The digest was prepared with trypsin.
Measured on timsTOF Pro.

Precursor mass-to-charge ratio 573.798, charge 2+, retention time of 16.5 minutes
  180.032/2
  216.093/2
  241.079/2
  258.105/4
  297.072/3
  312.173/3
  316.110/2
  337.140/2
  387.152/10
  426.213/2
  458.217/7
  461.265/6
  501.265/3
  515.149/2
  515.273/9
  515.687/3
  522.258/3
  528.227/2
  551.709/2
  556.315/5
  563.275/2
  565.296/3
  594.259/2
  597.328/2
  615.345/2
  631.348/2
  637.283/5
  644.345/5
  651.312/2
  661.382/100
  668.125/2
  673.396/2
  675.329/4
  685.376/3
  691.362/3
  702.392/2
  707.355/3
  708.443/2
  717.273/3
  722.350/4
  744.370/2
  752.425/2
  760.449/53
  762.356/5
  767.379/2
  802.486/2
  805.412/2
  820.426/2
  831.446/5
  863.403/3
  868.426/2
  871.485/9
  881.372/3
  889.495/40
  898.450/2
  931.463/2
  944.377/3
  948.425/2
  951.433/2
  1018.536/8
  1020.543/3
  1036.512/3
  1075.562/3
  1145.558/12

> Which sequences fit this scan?
AGEEVSITNVK (prob. 99%)

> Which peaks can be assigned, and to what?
{"661.382": "y6", "760.449": "y7", "889.495": "y8", "387.152": "b4", "871.485": "y8-H2O", "1018.536": "y9", "461.265": "y4", "644.345": "y6-NH3", "258.105": "b3", "1075.562": "y10", "501.265": "y9-NH3^2+", "565.296": "precursor-NH3^2+", "316.110": "int(GEE)"}